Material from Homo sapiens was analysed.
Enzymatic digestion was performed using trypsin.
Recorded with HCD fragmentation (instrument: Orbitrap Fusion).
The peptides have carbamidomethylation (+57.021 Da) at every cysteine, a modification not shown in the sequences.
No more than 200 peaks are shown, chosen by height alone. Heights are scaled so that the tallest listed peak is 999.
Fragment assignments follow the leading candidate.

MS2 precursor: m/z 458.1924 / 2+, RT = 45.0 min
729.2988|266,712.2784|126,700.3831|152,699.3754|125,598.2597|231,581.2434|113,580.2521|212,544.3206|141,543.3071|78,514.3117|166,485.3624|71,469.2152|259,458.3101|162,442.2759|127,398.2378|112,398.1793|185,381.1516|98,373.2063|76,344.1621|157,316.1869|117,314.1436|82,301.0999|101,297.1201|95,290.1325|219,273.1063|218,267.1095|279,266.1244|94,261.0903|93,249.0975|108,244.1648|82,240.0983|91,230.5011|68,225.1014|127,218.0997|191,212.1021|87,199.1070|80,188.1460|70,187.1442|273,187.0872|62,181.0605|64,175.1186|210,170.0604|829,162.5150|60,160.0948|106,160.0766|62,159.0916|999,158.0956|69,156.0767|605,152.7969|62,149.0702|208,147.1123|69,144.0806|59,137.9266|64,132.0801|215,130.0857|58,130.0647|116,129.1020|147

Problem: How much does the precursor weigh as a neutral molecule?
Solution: With 1.00728 as the proton mass, (m/z − 1.00728) × 2 = 914.370 Da.

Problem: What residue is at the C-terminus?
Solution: Histidine (H).

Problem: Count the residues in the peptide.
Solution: Residue count: 7.

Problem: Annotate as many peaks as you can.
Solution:
- y1 +H, 156.0767
- y3 +NQ, 398.1793
- y4 +A, 469.2152
- y5 +E, 598.2597
- y6 +M, 729.2988
- y2-H2O, 266.1244
- y2-NH3, 267.1095
- y3-NH3, 381.1516
- y5-H2O, 580.2521
- y6-NH3, 712.2784
- a2, 290.1325
- int ANQ, 314.1436
- Imm-W, 159.0916
- Imm-W isotope, 160.0948

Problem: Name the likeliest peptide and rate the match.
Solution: WMEANQH (very strong, 99%)

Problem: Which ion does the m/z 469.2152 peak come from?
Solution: m/z 469.2152 is y4: the last 4 residues (ANQH), charge 1+.

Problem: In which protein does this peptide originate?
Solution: RNA-binding protein 10 (RBM10, P98175), residues 187 to 193.

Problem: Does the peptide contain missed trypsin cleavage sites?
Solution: There are none.

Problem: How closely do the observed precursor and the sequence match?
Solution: The error is -0.3 ppm relative to the theoretical m/z of 458.1925.